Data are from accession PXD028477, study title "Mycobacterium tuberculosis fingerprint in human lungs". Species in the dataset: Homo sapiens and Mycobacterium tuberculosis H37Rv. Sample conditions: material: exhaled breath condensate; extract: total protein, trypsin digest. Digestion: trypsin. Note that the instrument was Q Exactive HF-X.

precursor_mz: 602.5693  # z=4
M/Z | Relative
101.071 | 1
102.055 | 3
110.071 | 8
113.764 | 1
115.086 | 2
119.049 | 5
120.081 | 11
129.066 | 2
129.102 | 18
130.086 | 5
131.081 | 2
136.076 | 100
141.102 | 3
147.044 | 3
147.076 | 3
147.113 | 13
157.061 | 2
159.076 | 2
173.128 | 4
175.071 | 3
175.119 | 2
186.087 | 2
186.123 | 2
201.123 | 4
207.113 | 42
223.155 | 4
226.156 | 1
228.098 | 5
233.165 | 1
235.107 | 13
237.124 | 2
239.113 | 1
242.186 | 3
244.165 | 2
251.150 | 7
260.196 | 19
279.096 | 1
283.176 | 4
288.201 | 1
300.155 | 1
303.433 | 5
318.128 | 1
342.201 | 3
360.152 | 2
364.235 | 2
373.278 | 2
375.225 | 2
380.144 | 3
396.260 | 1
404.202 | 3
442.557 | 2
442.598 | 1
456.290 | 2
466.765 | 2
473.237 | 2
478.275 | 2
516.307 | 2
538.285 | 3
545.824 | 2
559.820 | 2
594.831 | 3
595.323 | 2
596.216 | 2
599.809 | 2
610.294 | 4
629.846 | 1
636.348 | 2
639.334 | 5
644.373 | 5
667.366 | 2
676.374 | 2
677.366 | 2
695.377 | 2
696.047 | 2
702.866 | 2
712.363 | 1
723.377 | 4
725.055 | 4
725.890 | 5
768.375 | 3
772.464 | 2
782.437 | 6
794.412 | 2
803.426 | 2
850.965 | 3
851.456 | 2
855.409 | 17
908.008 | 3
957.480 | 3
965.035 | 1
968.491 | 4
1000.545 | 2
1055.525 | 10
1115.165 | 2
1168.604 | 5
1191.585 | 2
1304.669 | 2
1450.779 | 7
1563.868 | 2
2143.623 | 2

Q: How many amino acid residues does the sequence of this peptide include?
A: Residues: 21.

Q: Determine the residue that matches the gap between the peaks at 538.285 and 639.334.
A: Observed 101.049, residue mass 101.048, matched to threonine (T).

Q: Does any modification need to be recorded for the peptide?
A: Yes, it carries carbamidomethylation on K11.

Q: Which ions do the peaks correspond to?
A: {"y1+": 147.11, "y2+": 260.20, "y3+": 375.23, "y4+": 538.29, "y5+": 639.33, "y6+": 768.38, "y7+": 855.41, "y8+": 968.49, "y9+": 1055.53, "y10+": 1168.60, "y11++": 677.37, "y12+": 1450.78, "y12++": 725.89, "y13+": 1563.87, "y13++": 782.44, "y14++": 850.97, "y18+++": 696.05, "y19+++": 725.06, "b2+": 235.11, "b9+": 957.48, "y1-H2O+": 129.10, "y1-NH3+": 130.09, "y2-H2O+": 242.19, "a2+": 207.11, "internal AS-CO": 131.08, "internal SS-CO": 147.08, "internal SS-H2O": 157.06, "internal AS": 159.08, "internal LS-CO": 173.13, "internal SS": 175.07, "internal AN": 186.09, "internal LS": 201.12, "internal LH-CO": 223.16, "internal LH": 251.15, "internal YD": 279.10, "internal PK[Carbamidomethyl]": 283.18, "internal SET": 318.13, "internal SSAN": 360.15, "internal LHL": 364.24, "internal TYD": 380.14, "internal LPK[Carbamidomethyl]": 396.26, "internal NLHL": 478.28, "imm E": 102.06, "imm H": 110.07, "imm Y": 136.08}

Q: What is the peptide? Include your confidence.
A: YASSANLHLPK[Carbamidomethyl]LSISETYDLK
Probability: 90%

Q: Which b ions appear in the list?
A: b2 and b9.

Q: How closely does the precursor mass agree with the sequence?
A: Theoretical m/z 602.5680; mass error +2.1 ppm.

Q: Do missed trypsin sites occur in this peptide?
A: None.